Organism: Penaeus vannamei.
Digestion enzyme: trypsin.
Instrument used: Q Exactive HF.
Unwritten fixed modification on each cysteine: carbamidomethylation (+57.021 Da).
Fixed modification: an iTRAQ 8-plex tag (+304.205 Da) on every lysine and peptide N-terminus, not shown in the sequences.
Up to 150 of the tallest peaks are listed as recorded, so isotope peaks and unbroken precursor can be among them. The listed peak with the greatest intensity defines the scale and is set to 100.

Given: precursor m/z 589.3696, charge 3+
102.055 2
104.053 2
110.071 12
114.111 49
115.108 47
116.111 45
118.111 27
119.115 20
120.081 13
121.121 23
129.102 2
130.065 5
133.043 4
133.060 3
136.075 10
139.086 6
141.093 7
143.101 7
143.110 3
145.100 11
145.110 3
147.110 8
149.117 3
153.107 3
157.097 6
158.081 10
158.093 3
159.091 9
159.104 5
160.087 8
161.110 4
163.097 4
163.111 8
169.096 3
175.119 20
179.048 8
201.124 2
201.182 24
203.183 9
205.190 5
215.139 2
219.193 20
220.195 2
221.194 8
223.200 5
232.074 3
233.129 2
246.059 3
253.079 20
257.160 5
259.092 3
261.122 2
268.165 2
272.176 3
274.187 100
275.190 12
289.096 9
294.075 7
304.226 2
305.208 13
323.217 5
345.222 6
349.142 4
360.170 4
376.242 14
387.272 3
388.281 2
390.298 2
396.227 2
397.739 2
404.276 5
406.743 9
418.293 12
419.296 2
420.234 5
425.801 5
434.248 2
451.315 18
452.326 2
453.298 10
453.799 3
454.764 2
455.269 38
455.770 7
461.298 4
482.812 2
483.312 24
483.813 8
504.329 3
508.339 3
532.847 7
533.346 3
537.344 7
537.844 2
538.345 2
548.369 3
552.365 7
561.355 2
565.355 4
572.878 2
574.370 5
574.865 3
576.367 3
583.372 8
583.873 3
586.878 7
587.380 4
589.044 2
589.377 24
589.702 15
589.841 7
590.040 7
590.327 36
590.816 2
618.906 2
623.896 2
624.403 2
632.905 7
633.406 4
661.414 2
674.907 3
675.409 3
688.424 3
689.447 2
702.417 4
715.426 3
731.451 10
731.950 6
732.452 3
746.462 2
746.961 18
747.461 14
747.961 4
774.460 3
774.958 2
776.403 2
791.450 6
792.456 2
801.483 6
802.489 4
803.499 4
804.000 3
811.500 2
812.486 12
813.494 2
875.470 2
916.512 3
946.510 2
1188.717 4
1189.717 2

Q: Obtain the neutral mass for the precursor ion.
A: Neutral mass = 3 × (m/z − 1.00728) = 1765.087 Da.

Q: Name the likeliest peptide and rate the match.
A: LKDVTVIDVR (confident)

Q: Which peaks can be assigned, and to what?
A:
175.12: y1
274.19: y2
702.42: y6
801.48: y7
916.51: y8
674.91: y9^2
418.29: b1
425.80: b2^2
483.31: b3^2
532.85: b4^2
583.37: b5^2
632.91: b6^2
689.45: b7^2
746.96: b8^2
158.09: y1-NH3
257.16: y2-NH3
574.37: b5-H2O^2
574.87: b5-NH3^2
623.90: b6-H2O^2
390.30: a1
114.11: tag reporter
115.11: tag reporter
116.11: tag reporter
118.11: tag reporter
119.12: tag reporter
121.12: tag reporter
275.19: y2 13C
419.30: b1 13C
483.81: b3^2 13C
533.35: b4^2 13C
583.87: b5^2 13C
624.40: b6-H2O^2 13C
633.41: b6^2 13C
675.41: y9^2 13C
747.46: b8^2 13C
747.96: b8^2 13C2
802.49: y7 13C

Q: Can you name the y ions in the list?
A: y1, y2, y6, y7, y8 and y9.

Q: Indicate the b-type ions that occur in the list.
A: b1, b2, b3, b4, b5, b6, b7 and b8.

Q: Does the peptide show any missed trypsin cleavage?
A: 1; cleavage was missed after K2.